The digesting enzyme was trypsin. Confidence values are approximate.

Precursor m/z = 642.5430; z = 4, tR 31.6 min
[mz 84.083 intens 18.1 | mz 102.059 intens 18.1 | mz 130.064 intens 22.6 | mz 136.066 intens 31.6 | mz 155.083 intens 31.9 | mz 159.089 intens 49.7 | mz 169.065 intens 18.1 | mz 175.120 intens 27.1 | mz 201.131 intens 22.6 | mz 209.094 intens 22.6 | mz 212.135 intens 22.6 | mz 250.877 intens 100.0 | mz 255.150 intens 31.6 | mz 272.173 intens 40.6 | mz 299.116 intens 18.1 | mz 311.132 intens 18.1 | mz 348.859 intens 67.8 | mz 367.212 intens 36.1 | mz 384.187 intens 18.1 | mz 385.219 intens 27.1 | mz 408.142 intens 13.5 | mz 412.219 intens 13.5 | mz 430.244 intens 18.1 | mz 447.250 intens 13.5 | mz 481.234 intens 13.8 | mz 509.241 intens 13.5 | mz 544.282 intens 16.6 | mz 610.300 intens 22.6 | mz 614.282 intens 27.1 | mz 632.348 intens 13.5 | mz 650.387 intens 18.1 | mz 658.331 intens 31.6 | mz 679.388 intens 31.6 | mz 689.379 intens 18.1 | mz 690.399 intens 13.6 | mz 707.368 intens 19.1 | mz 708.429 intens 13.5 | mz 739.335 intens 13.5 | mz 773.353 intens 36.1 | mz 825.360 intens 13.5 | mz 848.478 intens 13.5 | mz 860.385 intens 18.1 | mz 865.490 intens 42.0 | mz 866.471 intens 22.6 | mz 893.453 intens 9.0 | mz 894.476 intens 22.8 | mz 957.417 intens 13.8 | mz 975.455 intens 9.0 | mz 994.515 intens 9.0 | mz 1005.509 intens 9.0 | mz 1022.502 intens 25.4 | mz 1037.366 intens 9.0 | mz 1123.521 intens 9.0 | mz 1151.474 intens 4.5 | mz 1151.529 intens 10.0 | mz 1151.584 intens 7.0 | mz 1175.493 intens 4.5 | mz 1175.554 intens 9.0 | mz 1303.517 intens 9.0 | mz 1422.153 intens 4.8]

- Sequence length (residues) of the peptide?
  A total of 24 residues.

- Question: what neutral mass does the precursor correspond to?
  (m/z − 1.00728) × 4 = 2566.143 Da.

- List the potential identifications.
  EVRPPAGWEEPGSSNNSDNNGTPR
Chance of being right: 0.99

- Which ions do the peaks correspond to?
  {"175.120": "y1+", "272.173": "y2+", "430.244": "y4+", "544.282": "y5+", "658.331": "y6+", "773.353": "y7+", "860.385": "y8+", "1175.493": "y11+", "385.219": "b3+", "650.387": "b6+", "707.368": "b7+", "893.453": "b8+", "447.250": "b8++", "1022.502": "b9+", "1151.529": "b10+", "255.150": "y2-NH3+", "412.219": "y4-H2O+", "957.417": "y9-NH3+", "367.212": "b3-H2O+", "632.348": "b6-H2O+", "689.379": "b7-H2O+", "1005.509": "b9-NH3+", "102.059": "a1+", "201.131": "a2+", "679.388": "a7+", "994.515": "a9+", "155.083": "internal PG", "159.089": "immonium W"}